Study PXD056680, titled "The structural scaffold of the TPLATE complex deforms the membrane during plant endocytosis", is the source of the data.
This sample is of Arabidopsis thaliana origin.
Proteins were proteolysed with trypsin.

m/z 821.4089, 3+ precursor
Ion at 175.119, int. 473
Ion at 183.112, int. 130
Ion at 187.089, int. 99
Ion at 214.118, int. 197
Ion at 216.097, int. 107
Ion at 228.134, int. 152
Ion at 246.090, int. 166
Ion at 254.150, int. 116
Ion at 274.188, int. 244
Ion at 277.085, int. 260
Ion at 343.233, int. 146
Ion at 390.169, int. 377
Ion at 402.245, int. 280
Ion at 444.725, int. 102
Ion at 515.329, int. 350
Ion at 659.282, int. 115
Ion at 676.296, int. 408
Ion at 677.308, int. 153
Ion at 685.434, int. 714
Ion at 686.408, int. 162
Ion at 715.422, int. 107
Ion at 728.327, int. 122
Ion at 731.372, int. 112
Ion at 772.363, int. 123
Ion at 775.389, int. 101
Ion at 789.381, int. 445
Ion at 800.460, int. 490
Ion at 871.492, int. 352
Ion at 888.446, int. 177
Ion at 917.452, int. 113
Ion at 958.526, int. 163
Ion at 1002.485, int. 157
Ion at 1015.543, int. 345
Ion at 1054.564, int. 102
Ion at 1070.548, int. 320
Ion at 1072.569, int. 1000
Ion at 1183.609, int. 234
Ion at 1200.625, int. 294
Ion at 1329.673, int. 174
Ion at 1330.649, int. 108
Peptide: M[Oxidation]ELSQAIVNMEQGGSADGLLQVR
Posterior probability: 99%
Runners-up: -
Modified residues: oxidation on M1; Elemental formula: C101H172N30O37S2; Share of listed intensity explained: 80%; Bonds covered: 18 of 22; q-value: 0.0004; Precursor neutral mass: 2461.205 Da
Fragment ions: 175.119 (y(1)+); 274.188 (y(2)+); 402.245 (y(3)+); 515.329 (y(4)+); 685.434 (y(6)+); 800.460 (y(7)+); 871.492 (y(8)+); 958.526 (y(9)+); 1015.543 (y(10)+); 1072.569 (y(11)+); 1200.625 (y(12)+); 1329.673 (y(13)+); 277.085 (b(2)+); 390.169 (b(3)+); 676.296 (b(6)+); 789.381 (b(7)+); 888.446 (b(8)+); 1002.485 (b(9)+); 1054.564 (y(11)-H2O+); 1183.609 (y(12)-NH3+); 772.363 (b(7)-NH3+); 214.118 (int VN); 216.097 (int SQ); 228.134 (int QV); 246.090 (int NM)